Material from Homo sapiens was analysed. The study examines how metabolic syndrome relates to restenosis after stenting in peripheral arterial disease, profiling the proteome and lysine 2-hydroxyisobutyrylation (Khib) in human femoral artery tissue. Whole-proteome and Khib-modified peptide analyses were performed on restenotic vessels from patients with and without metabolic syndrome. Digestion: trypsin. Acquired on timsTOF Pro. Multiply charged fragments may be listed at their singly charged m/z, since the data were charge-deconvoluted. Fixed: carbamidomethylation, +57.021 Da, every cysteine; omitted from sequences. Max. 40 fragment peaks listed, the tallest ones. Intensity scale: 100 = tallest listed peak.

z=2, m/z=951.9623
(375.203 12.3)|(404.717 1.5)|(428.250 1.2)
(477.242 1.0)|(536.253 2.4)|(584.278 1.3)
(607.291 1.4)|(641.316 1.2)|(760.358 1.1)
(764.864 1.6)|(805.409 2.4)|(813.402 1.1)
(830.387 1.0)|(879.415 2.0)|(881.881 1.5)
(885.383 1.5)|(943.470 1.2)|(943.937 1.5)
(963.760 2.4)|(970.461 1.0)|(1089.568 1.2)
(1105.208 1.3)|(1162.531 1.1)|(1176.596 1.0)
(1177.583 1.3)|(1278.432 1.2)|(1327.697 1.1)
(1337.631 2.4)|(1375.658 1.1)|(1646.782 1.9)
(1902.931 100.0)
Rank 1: SRPPCQPQFSLTEPMK (confidence 70%)
Fragment matches: 375.203 [y3], 805.409 [y7], 1177.583 [y10], 830.387 [y14^2], 764.864 [b13^2], 813.402 [b14^2], 584.278 [b10-H2O^2], 641.316 [b11-NH3^2]